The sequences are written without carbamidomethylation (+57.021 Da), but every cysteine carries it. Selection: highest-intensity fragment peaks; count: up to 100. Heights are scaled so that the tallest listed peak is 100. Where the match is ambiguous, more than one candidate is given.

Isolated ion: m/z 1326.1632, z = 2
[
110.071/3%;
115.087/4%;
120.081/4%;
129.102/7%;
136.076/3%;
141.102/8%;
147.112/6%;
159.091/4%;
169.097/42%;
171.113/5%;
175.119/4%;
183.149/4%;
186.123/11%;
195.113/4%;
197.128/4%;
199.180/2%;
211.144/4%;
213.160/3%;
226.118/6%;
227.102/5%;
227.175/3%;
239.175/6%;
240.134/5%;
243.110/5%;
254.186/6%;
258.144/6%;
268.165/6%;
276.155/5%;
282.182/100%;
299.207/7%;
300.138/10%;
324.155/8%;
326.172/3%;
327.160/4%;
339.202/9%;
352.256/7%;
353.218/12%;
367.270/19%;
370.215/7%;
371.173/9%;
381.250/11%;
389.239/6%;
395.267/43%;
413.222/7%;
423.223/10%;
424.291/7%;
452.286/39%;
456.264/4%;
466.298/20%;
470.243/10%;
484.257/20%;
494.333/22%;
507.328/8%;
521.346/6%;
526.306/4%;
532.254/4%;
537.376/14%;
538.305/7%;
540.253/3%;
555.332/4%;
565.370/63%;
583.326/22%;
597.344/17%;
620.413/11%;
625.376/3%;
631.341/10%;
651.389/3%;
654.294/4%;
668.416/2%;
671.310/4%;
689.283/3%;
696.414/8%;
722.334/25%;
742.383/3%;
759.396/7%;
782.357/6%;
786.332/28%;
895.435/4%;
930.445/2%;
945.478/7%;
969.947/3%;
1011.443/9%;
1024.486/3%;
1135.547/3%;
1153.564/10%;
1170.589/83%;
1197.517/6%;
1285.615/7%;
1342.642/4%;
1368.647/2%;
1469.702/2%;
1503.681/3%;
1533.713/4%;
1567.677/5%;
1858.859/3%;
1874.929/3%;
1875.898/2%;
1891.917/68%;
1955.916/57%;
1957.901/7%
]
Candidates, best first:
1. VAMPALLPPEVTM(+15.99)DPQWQNQIEK (0.98)
Theoretical neutral mass: 2650.3135 Da | Share of listed intensity explained: 49% | Species: Spodoptera frugiperda | Measured neutral mass: 2650.312 Da | Stretches of unproven order: V1-A2, M3-A5, P9-M13, P15-Q16, N19-Q20
Peak identities: 147.112 -> y1, 276.155 -> y2, 389.239 -> y3, 631.341 -> y5, 759.396 -> y6, 945.478 -> y7, 1170.589 -> y9, 1285.615 -> y10, 1858.859 -> y15, 1955.916 -> y16, 171.113 -> b2, 470.243 -> b5, 583.326 -> b6, 696.414 -> b7, 129.102 -> y1-H2O, 258.144 -> y2-H2O, 1153.564 -> y9-NH3, 1368.647 -> y11-CH4SO, 1469.702 -> y12-CH4SO, 1891.917 -> y16-CH4SO, 969.947 -> y16-NH3^2, 1874.929 -> b17-H2O, 1875.898 -> b17-NH3, 555.332 -> a6, 668.416 -> a7, 282.182 -> int(PAL), 300.138 -> int(AMP), 324.155 -> int(PPE), 326.172 -> int(PEV), 371.173 -> int(AMPA), 395.267 -> int(PALL), 413.222 -> int(MPAL), 423.223 -> int(PPEV), 540.253 -> int(PQWQ), 671.310 -> int(PPEVTM(+15.99)), 689.283 -> int(PEVTM(+15.99)D), 782.357 -> int(PQWQNQ), 159.091 -> imm(W)

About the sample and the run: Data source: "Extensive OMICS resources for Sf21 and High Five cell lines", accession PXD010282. Species listed for the study: Spodoptera frugiperda and Trichoplusia ni. Peptides were generated by digestion with trypsin. Fragment m/z values are singly charged equivalents where a charge could be assigned, and as recorded otherwise.